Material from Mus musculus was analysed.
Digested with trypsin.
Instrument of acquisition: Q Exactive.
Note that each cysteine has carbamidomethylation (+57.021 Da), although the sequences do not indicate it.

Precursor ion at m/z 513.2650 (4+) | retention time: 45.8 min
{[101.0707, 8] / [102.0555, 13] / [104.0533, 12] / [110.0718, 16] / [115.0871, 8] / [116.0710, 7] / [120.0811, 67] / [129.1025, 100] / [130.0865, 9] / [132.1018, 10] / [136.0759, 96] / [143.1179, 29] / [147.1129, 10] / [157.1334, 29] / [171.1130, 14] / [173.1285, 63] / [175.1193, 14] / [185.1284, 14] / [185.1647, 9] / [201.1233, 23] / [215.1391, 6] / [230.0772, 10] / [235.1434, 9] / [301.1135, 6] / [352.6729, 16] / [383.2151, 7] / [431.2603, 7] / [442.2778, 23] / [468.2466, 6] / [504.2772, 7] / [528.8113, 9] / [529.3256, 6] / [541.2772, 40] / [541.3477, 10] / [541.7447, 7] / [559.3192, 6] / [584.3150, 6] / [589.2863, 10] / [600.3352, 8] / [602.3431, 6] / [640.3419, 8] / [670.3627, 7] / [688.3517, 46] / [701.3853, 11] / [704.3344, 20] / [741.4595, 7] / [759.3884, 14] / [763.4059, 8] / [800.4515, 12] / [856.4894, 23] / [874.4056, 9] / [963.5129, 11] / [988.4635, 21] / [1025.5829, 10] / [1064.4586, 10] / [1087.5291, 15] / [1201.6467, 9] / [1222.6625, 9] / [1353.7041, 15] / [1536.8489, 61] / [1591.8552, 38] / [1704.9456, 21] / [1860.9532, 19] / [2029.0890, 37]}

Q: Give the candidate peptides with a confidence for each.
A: SLSKLGDVYVNDAFGTAHR
Confidence: 0.99

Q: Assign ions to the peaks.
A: imm(H) 110.0718, imm(F) 120.0811, imm(Y) 136.0759, a2 173.1285, y1 175.1193, b2 201.1233, int(NDA) 301.1135, y3 383.2151, y6 688.3517, b7 701.3853, y7 759.3884, b8 800.4515, b9 963.5129, y9 988.4635, y10 1087.5291

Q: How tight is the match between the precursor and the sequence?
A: Against the calculated m/z of 513.2643, the error is +1.4 ppm.